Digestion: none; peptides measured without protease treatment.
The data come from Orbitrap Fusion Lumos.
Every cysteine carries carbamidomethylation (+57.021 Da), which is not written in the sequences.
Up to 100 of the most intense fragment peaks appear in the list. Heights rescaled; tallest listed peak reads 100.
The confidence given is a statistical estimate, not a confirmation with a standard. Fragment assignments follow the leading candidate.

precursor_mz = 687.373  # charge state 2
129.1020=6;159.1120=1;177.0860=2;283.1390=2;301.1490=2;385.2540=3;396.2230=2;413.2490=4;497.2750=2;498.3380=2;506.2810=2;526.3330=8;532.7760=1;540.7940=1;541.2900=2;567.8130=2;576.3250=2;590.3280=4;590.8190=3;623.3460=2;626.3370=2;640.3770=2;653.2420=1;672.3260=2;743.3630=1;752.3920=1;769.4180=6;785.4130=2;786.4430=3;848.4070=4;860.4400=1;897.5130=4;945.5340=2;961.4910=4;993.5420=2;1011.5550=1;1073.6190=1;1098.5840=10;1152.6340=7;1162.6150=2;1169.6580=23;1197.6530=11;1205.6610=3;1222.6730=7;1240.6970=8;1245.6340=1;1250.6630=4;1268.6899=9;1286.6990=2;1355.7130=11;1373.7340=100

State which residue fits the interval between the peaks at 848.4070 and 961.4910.
Delta = 113.0840; match: leucine or isoleucine (L/I) (residue mass 113.0841).

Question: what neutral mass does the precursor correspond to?
The m/z less the proton mass (1.00728), all multiplied by 2, is 1372.731 Da.

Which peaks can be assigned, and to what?
177.09 → y2
848.41 → y8
961.49 → y9
1245.63 → y12
413.25 → b4
526.33 → b5
640.38 → b6
769.42 → b7
897.51 → b8
1011.56 → b9
506.28 → b9++
1098.58 → b10
1197.65 → b11
1268.69 → b12
283.14 → b3-NH3
396.22 → b4-NH3
623.35 → b6-NH3
752.39 → b7-NH3
993.54 → b9-H2O
497.28 → b9-H2O++
540.79 → b10-H2O++
590.33 → b11-H2O++
590.82 → b11-NH3++
626.34 → b12-NH3++
385.25 → a4
498.34 → a5
1169.66 → a11
1240.70 → a12
1373.73 → parent
301.15 → int(NSV)

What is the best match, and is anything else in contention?
KGNILNEKNSVAS - 99%

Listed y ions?
y2, y8, y9 and y12.

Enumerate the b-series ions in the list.
b4, b5, b6, b7, b8, b9, b10, b11 and b12.

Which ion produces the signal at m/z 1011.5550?
The m/z 1011.5550 peak is b9, meaning the first 9 residues (KGNILNEKN), charge 1+.